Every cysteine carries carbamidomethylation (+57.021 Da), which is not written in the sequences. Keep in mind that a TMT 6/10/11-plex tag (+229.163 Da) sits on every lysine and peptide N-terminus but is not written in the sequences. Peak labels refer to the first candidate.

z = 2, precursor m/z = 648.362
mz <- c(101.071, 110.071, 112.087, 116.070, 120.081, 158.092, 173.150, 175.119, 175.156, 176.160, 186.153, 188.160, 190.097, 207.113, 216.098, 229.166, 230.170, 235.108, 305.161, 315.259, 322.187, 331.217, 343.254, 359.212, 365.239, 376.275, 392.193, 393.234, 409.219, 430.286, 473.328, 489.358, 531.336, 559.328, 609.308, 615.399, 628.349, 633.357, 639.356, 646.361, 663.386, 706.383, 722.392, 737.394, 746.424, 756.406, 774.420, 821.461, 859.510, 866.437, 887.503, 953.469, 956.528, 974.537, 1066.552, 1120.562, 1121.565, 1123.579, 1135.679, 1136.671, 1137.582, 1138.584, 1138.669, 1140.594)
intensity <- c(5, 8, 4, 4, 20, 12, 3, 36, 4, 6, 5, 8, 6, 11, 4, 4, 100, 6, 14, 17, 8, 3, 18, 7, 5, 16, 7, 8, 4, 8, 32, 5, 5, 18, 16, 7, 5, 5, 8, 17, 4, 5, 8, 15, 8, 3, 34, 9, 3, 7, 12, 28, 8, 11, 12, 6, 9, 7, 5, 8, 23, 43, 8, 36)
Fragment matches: 101.07 is immonium Q; 112.09 is immonium R-NH3; 120.08 is immonium F; 158.09 is y1-NH3; 175.12 is y1; 230.17 is intact tag; 305.16 is y2-NH3; 315.26 is a1; 322.19 is y2; 343.25 is b1; 392.19 is y3-NH3; 409.22 is y3; 430.29 is b2; 531.34 is a3; 559.33 is b3; 628.35 is b4-H2O; 639.36 is precursor-H2O^2; 646.36 is b4; 737.39 is y6; 746.42 is a5; 756.41 is b5-H2O; 774.42 is b5; 859.51 is a6; 866.44 is y7; 887.50 is b6; 953.47 is y8; 956.53 is b7-H2O; 974.54 is b7
Match: LSESQLSFR (almost certain, 99%)
Elemental formula: C54[13C]4H95N14[15N]O18 | Monoisotopic mass: 1294.7084 Da | Intensity explained: 55% | Backbone bonds with an ion: 8 of 8 | Species: Rattus norvegicus | Observed mass: 1294.709 Da | Stretches of unproven order: none

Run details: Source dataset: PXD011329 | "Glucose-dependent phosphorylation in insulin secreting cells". This one is from Rattus norvegicus. Recorded for this sample: strain: INS-1E; material: cell lysate; medium: Krebs-Ringer bicarbonate HEPES buffer; multiplexed conditions: high glucose 16.7 mM and low glucose 2.5 mM at 5, 30 and 60 min. Proteins were proteolysed with trypsin. Instrument | LTQ Orbitrap Elite.